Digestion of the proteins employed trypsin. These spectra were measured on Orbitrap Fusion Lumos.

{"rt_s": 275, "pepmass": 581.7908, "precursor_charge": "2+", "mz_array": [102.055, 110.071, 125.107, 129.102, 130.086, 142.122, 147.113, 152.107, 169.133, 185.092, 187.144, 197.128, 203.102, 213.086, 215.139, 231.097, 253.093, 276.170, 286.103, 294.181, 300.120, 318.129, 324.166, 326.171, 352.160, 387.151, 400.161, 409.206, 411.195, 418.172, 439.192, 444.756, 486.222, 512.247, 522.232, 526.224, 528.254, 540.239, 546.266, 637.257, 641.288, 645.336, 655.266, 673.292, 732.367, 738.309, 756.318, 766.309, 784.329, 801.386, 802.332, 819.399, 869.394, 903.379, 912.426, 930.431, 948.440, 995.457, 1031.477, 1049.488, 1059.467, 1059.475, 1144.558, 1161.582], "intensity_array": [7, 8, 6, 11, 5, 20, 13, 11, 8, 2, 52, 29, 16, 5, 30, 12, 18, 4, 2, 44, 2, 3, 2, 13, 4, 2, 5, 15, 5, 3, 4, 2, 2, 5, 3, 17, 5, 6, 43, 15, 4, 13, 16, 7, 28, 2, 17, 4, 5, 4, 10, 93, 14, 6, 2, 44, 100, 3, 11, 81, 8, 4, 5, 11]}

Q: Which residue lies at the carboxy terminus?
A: It is lysine (K).

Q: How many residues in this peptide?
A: Length: 10 residues.

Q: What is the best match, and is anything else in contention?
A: LTESSVHDFK
Conf.: 99%

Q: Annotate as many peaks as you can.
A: immonium E (102.055) | immonium H (110.071) | y1-H2O (129.102) | y1-NH3 (130.086) | y1 (147.113) | a2 (187.144) | b2-H2O (197.128) | internal TE-CO (203.102) | internal TE-H2O (213.086) | b2 (215.139) | internal TE (231.097) | internal HD (253.093) | y2-H2O (276.170) | y2 (294.181) | internal TES-H2O (300.120) | internal TES (318.129) | internal SVH (324.166) | b3-H2O (326.171) | internal VHD (352.160) | internal HDF (400.161) | y3 (409.206) | internal SSVH (411.195) | internal SVHD (439.192) | y4-H2O (528.254) | y4 (546.266) | y5 (645.336) | y6 (732.367) | y7-H2O (801.386) | y7 (819.399) | b8 (869.394) | y8-H2O (930.431) | y8 (948.440) | y9-H2O (1031.477) | y9 (1049.488)

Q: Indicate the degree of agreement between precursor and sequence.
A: The calculated m/z equals 581.7906; accordingly, the error equals +0.4 ppm.

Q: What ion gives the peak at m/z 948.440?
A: m/z 948.440 represents y8, namely the last 8 residues (ESSVHDFK), charge 1+.